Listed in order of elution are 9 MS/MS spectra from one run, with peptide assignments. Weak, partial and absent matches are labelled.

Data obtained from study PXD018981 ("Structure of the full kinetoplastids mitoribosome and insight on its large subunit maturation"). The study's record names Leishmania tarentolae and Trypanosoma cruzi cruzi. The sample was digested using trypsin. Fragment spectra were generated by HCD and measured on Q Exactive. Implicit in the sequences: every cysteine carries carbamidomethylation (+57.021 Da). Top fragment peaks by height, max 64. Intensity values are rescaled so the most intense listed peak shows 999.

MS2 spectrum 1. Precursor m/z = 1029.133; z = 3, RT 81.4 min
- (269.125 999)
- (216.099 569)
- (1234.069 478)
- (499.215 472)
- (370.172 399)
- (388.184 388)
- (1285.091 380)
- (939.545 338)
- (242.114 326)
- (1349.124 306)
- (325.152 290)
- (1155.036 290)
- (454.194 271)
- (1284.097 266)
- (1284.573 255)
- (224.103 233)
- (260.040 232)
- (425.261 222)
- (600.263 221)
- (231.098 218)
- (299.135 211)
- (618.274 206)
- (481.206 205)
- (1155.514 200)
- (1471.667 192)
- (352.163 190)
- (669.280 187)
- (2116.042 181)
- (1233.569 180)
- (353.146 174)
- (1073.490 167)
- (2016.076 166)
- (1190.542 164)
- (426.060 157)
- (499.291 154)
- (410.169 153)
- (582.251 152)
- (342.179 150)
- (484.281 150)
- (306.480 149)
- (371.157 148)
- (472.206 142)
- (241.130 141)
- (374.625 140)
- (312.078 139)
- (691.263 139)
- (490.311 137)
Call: GASATETSAYSESFHEMN[+0.9840]EDTKREHLR via the M+1 peak (prob. 65%); GASATETSAYSESFHEMNEDTKREHLR via the M+2 peak (prob. 25%)
Deamidation and a 13C precursor both add about 1 Da.
Observed mass: 3084.377 Da (M+1 peak)
Fragment ions under the best match: 269.125 -> b4-H2O; 216.099 -> b3; 1234.069 -> y20(2+); 499.215 -> b6-H2O; 370.172 -> b5-H2O; 388.184 -> b5; 939.545 -> y7; 1155.036 -> y18(2+); 1284.573 -> y21(2+); 425.261 -> y3; 600.263 -> b7-H2O; 231.098 -> internal TE; 618.274 -> b7; 1073.490 -> y17(2+); 1190.542 -> y19(2+)

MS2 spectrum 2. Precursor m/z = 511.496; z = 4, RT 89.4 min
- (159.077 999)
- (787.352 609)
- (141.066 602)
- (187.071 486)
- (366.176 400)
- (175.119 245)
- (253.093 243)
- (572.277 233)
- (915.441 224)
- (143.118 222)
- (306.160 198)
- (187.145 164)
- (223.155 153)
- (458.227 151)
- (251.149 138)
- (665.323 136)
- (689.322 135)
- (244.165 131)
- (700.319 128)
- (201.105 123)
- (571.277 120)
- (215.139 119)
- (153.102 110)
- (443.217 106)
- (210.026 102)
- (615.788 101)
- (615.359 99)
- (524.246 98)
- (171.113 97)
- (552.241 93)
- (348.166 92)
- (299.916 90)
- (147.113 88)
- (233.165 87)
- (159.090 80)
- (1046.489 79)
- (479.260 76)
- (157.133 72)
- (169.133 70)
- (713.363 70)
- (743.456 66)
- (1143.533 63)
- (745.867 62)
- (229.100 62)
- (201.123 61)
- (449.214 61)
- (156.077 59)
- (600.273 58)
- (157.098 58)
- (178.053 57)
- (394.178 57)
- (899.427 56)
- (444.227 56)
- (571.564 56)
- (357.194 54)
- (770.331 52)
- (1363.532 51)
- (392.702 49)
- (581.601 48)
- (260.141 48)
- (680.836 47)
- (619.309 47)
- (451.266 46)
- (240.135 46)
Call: GELDHIFSPMKSEQHMR via the M+1 peak (prob. 99%)
Bond coverage: 14 of 16
Observed mass: 2041.955 Da (M+1 peak)
Fragment ions: 159.077 -> a2; 787.352 -> y6; 187.071 -> b2; 366.176 -> internal LDH; 175.119 -> y1; 253.093 -> internal DH; 572.277 -> y9(2+); 915.441 -> y7; 306.160 -> y2; 223.155 -> internal HI-CO; 458.227 -> y7(2+); 251.149 -> internal HI; 665.323 -> b6; 689.322 -> y11(2+); 700.319 -> y5; 201.105 -> internal PM-CO; 571.277 -> y4; 443.217 -> y3; 615.788 -> y10(2+); 524.246 -> a5; 552.241 -> b5; 1046.489 -> y8; 479.260 -> internal LDHI; 1143.533 -> y9; 745.867 -> y12(2+); 229.100 -> internal PM; 449.214 -> y7-H2O(2+); 394.178 -> y6(2+); 899.427 -> b8; 444.227 -> internal SPMK; 357.194 -> internal PMK; 770.331 -> y6-NH3; 581.601 -> y14(3+); 260.141 -> internal MK; 619.309 -> y15(3+)

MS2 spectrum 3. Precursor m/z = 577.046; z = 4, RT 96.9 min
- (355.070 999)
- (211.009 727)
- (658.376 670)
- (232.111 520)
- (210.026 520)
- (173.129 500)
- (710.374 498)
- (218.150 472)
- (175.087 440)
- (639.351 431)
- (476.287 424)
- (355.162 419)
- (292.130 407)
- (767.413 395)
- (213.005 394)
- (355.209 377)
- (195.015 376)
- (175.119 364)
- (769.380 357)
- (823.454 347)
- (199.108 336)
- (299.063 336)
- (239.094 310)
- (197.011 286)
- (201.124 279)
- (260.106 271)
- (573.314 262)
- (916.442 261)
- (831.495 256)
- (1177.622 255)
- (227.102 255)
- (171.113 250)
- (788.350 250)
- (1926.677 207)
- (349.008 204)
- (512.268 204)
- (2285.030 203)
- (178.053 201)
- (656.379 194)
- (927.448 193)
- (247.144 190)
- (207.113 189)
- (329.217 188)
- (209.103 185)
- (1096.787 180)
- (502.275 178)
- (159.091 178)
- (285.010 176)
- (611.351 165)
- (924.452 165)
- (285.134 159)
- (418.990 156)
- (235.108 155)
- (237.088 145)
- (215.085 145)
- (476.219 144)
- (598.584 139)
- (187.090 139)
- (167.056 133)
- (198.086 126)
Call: KISFYQCVTPEQLHAFHAK via the M+1 peak (prob. 99%)
Bond coverage: 12 of 18
Observed mass: 2304.155 Da (M+1 peak)
Fragment ions: 710.374 -> y6; 218.150 -> y2; 639.351 -> b5; 476.287 -> b4; 355.162 -> internal PEQ; 767.413 -> b6; 355.209 -> y3; 769.380 -> y13(2+); 823.454 -> y7; 201.124 -> y2-NH3; 573.314 -> y5; 1177.622 -> y10; 927.448 -> b7; 329.217 -> b3; 502.275 -> y4; 611.351 -> a5

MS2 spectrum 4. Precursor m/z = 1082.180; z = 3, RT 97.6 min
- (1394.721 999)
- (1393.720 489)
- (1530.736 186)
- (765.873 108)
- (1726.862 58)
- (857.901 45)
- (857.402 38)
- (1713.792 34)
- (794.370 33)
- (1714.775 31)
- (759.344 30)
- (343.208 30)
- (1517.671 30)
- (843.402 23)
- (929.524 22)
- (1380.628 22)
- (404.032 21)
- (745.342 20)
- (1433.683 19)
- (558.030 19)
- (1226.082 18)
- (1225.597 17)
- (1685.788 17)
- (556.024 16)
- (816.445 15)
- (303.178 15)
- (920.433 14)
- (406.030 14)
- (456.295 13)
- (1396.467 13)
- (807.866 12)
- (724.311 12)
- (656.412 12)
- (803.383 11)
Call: YDDGSKKPASEMAHPVPPSAEFVWQGEQR via the M+1 peak (prob. 90%)
Bond coverage: 7 of 28
Observed mass: 3243.518 Da (M+1 peak)
Fragment ions: 1530.736 -> y13; 765.873 -> y13(2+); 1726.862 -> y15; 857.901 -> b16(2+) 13C; 857.402 -> b16(2+); 1713.792 -> b16; 794.370 -> b7; 759.344 -> b14(2+); 1517.671 -> b14; 1433.683 -> y12; 303.178 -> y2; 807.866 -> b15(2+); 803.383 -> y6

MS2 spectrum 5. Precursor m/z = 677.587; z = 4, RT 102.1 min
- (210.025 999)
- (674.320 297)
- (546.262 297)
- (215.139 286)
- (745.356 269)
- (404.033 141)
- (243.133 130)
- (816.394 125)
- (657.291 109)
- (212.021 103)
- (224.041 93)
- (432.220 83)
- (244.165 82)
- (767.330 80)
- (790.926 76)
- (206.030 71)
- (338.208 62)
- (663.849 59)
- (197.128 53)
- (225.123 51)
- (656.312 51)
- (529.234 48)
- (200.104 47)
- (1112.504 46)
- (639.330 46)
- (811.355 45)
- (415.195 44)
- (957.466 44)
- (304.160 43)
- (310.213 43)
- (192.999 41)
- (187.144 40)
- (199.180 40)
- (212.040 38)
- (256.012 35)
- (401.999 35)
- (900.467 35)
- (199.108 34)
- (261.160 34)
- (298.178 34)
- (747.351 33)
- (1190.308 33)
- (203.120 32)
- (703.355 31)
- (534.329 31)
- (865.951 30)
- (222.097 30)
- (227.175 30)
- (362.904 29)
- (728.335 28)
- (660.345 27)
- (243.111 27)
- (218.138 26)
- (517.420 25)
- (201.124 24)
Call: ELLLTLHVPTHTENMCAAQNQER via the M+2 peak (prob. 90%)
Bond coverage: 7 of 22
Observed mass: 2706.319 Da (M+2 peak)
Fragment ions: 674.320 -> y5; 546.262 -> y4; 215.139 -> a2; 745.356 -> y6; 243.133 -> b2; 816.394 -> y7; 657.291 -> y5-NH3; 432.220 -> y3; 790.926 -> b14-H2O(2+); 338.208 -> b3-H2O; 197.128 -> internal VP; 225.123 -> b2-H2O; 656.312 -> y5-H2O; 529.234 -> y4-NH3; 200.104 -> internal AQ; 415.195 -> y3-NH3; 304.160 -> y2; 199.180 -> internal LL-CO; 199.108 -> internal PT; 227.175 -> internal LL; 728.335 -> y6-NH3

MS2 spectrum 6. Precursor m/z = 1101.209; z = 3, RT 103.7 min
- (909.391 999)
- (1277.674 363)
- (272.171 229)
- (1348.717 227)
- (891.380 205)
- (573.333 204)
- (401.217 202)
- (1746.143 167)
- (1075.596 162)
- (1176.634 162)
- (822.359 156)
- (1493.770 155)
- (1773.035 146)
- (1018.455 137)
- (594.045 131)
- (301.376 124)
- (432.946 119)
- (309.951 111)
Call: M[+15.9949]RFDNAASPPPPPLEATGSATTSSSAAVSTLPR via the M+1 peak (prob. 60%)
Observed mass: 3300.605 Da (M+1 peak)
Fragment ions: 909.391 -> b8; 1277.674 -> y13; 272.171 -> y2; 1348.717 -> y14; 891.380 -> b8-H2O; 573.333 -> y5; 1176.634 -> y12; 822.359 -> b7

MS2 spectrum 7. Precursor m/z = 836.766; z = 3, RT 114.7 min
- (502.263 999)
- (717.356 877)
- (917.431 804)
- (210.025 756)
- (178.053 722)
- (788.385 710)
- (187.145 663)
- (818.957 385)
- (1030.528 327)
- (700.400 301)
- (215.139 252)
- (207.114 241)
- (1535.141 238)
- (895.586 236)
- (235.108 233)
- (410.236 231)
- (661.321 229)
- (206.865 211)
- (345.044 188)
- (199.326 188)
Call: QKLYAIAYGDGPSLLEAGGTPSGNK via the M+1 peak (prob. 60%)
Observed mass: 2507.276 Da (M+1 peak)
Fragment ions: 502.263 -> y5; 717.356 -> y8; 917.431 -> y10; 788.385 -> y9; 1030.528 -> y11; 700.400 -> b6-NH3; 207.114 -> internal YA-CO; 235.108 -> internal YA

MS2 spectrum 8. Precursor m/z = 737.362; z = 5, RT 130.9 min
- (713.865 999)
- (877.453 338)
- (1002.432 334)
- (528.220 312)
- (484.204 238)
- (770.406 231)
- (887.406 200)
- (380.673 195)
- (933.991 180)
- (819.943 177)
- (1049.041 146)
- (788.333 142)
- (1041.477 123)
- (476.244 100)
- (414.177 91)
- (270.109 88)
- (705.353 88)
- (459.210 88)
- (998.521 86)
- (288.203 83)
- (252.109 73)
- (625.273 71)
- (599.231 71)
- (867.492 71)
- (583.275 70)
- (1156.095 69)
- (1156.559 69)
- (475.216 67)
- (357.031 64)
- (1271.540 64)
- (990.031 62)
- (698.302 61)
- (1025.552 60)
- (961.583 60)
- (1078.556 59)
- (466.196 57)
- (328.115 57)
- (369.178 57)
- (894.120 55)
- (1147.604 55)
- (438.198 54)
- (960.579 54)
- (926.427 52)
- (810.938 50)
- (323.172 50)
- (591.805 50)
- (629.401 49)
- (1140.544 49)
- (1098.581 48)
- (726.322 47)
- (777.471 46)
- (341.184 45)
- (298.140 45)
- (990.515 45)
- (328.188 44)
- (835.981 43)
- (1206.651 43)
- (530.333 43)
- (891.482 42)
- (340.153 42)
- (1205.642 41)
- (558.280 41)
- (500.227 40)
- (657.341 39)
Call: FEHNPYVDPDGVDVTELDVLPFNTHEQIRER via the M+2 peak (prob. 99%)
Bond coverage: 18 of 30
Observed mass: 3681.774 Da (M+2 peak)
Fragment ions: 713.865 -> y11(2+); 877.453 -> y14(2+); 1002.432 -> b8; 528.220 -> b4; 484.204 -> internal PDGVD; 770.406 -> y12(2+); 887.406 -> b7; 933.991 -> y15(2+); 819.943 -> y13(2+); 1049.041 -> y17(2+); 788.333 -> b6; 476.244 -> y11(3+); 414.177 -> b3; 270.109 -> internal PDG; 705.353 -> y11-NH3(2+); 459.210 -> internal TELD; 998.521 -> y16(2+); 252.109 -> internal HN; 625.273 -> b5; 583.275 -> internal PDGVDV; 1156.095 -> y19(2+); 475.216 -> internal PYVD; 1271.540 -> b11; 328.115 -> internal DPD; 369.178 -> internal PDGV; 810.938 -> y13-H2O(2+); 323.172 -> y7(3+); 591.805 -> y9(2+); 1098.581 -> y18(2+); 726.322 -> internal PFNTHE; 328.188 -> internal LDV; 1205.642 -> y20(2+); 500.227 -> a4

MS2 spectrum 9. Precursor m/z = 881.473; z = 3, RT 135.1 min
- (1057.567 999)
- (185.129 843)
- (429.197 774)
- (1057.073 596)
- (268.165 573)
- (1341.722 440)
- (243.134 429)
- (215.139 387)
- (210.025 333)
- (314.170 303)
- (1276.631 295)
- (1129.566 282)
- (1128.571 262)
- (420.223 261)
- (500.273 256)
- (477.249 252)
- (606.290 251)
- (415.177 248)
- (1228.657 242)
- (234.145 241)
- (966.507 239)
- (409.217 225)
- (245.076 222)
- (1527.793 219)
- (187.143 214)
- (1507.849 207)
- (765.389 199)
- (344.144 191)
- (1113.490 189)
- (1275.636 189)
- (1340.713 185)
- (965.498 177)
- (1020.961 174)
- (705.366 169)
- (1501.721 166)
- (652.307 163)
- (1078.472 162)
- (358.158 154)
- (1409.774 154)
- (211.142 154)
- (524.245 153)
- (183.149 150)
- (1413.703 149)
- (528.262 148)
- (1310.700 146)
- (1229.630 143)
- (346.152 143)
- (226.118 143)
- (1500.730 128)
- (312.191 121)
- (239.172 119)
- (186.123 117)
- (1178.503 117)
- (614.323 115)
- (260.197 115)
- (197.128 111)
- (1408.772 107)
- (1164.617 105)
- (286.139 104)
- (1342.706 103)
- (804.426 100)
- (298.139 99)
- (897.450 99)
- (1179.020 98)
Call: AIEDVPLTTAGEAAERIVVVECGKL via the M+2 peak (prob. 90%)
Bond coverage: 9 of 24
Observed mass: 2641.397 Da (M+2 peak)
Fragment ions: 1057.567 -> y20(2+) 13C; 185.129 -> b2; 429.197 -> b4; 1057.073 -> y20(2+); 314.170 -> b3; 500.273 -> y9-NH3(2+); 477.249 -> y4; 606.290 -> y5; 1228.657 -> y23(2+); 344.144 -> internal EDV; 705.366 -> y6; 358.158 -> internal IED; 528.262 -> b5; 346.152 -> internal CGK; 312.191 -> internal PLT; 260.197 -> y2; 804.426 -> y7